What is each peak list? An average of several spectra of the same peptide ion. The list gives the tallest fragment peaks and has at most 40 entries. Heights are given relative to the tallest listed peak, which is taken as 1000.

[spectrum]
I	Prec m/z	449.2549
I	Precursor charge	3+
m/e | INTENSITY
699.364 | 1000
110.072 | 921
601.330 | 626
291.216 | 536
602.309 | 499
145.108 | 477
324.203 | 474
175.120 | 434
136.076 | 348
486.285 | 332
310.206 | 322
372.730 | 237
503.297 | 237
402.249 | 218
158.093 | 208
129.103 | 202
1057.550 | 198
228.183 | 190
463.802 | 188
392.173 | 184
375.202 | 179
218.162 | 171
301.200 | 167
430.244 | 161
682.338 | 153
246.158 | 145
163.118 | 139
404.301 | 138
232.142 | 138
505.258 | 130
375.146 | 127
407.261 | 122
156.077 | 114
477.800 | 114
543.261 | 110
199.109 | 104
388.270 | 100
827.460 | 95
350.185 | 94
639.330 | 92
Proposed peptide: (itraq4)-TEK(itraq4)PPLC(cam)GR
Certainty: 99%
Other candidates: none
PTMs: an iTRAQ 4-plex tag on the N-terminus, an iTRAQ 4-plex tag on K3 and carbamidomethylation on C7; Molecular formula: C52[13C]6H100N16[15N]2O16S; Share of listed intensity explained: 51%; Cleavages seen: 8 of 8; Order not shown by the fragments: none
Interpreted peaks:
y1 175.120
y2 232.142
y3 392.173
y4 505.258
y5 602.309
y6 699.364
y6 2+ 350.185
y7 2+ 486.285
b1 246.158
b2 375.202
b3 2+ 324.203
b4 2+ 372.730
b6 2+ 477.800
y1-NH3 158.093
y3-NH3 375.146
y6-NH3 682.338
a1 218.162
int. EK(itraq4) 402.249
intact tag 145.108

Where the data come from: This sample is of Plasmodium falciparum origin. Ion dissociation was performed by HCD.